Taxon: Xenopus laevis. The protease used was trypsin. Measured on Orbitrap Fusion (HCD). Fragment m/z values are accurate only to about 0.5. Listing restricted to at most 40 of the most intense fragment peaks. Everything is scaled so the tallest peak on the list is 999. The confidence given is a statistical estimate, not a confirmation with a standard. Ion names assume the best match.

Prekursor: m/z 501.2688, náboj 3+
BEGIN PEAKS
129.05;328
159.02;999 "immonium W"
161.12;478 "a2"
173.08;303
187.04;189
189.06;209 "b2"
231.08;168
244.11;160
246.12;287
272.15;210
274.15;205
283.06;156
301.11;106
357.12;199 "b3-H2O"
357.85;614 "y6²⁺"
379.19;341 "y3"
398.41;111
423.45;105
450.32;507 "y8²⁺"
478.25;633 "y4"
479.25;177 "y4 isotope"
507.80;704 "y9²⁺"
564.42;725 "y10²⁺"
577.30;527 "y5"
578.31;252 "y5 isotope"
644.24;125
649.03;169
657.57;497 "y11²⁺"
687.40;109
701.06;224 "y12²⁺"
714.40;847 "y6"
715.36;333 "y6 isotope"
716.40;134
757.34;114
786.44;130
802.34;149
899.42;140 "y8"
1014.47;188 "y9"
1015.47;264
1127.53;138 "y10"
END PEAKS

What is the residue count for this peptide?
Residues: 13.

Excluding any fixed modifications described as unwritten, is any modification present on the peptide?
No.

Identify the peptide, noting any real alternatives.
TSWLDGKHVVFGR (99%)